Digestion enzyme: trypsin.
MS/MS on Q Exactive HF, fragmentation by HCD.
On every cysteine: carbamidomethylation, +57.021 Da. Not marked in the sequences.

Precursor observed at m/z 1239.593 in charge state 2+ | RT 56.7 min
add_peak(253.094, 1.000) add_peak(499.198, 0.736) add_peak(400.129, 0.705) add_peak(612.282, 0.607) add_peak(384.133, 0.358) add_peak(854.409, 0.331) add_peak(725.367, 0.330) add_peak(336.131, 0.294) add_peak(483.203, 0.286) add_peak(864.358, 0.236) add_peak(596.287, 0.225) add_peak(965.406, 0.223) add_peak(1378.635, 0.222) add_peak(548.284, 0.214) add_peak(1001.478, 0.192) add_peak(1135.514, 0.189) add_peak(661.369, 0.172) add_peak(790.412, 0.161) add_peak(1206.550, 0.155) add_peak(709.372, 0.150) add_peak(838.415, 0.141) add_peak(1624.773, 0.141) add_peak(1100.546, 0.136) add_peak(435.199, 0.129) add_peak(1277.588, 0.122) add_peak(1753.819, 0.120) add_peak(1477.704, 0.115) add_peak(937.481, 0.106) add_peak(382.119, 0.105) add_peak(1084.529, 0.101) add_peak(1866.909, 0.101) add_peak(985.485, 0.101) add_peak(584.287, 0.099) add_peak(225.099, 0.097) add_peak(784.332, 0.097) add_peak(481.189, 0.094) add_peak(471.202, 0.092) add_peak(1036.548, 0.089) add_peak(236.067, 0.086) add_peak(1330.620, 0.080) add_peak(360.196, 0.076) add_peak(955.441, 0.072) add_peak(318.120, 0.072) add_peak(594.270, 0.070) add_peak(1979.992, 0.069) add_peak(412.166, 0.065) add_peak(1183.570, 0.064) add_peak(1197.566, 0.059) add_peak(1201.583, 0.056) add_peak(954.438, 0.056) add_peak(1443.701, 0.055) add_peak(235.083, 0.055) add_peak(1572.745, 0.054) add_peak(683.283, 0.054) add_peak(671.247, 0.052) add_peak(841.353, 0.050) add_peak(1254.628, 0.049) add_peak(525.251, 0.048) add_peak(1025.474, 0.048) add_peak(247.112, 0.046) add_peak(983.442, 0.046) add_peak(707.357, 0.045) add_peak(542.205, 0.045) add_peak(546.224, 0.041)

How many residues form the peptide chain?
Number of residues: 22.

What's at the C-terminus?
Tyrosine [Y].

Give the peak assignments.
864.358 y7
965.406 y8
1135.514 y10
1206.550 y11
1277.588 y12
1378.635 y13
1477.704 y14
1624.773 y15
1753.819 y16
1866.909 y17
1979.992 y18
253.094 b2
400.129 b3
499.198 b4
612.282 b5
725.367 b6
854.409 b7
1001.478 b8
1100.546 b9
235.083 b2-H2O
336.131 b3-CH4SO
382.119 b3-H2O
435.199 b4-CH4SO
481.189 b4-H2O
548.284 b5-CH4SO
594.270 b5-H2O
661.369 b6-CH4SO
707.357 b6-H2O
790.412 b7-CH4SO
937.481 b8-CH4SO
1036.548 b9-CH4SO
1254.628 b11-H2O
225.099 a2
471.202 a4
584.287 a5
247.112 internal M(+15.99)V
360.196 internal M(+15.99)VL

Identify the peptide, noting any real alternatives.
DHM(+15.99)VLLEFVTAAGITHGMDELY - 0.99

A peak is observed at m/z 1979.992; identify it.
The annotation at m/z 1979.992 is y18, which stands for the last 18 residues (LLEFVTAAGITHGMDELY), charge 1+.